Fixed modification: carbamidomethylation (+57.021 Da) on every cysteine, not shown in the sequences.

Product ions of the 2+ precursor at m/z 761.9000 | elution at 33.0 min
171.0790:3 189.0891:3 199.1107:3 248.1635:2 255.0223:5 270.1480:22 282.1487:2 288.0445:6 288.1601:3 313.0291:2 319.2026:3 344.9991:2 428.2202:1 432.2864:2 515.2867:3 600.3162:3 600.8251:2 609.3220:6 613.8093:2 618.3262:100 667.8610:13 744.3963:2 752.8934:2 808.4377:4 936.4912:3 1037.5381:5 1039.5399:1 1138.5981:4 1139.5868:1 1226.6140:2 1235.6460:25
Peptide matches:
1. STVPTTQSSAMLATK [high]
PTMs: none
Molecular formula: C63H111N17O24S
Theoretical neutral mass: 1521.7709 Da
Precursor error: +9.6 ppm
Protein: CaM kinase-like vesicle-associated protein (CAMKV, Q8NCB2)
Protein's organism: Homo sapiens
Explained peaks: 248.1635: y2 | 319.2026: y3 | 432.2864: y4 | 808.4377: y8 | 936.4912: y9 | 1037.5381: y10 | 1138.5981: y11 | 1235.6460: y12 | 618.3262: y12++ | 667.8610: y13++ | 189.0891: b2 | 288.1601: b3 | 609.3220: y12-H2O++ | 171.0790: b2-H2O | 270.1480: b3-H2O | 752.8934: prec-H2O++ | 199.1107: internal PT | 428.2202: internal PTTQ

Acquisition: The sample was sourced from Homo sapiens. Fragmentation | HCD.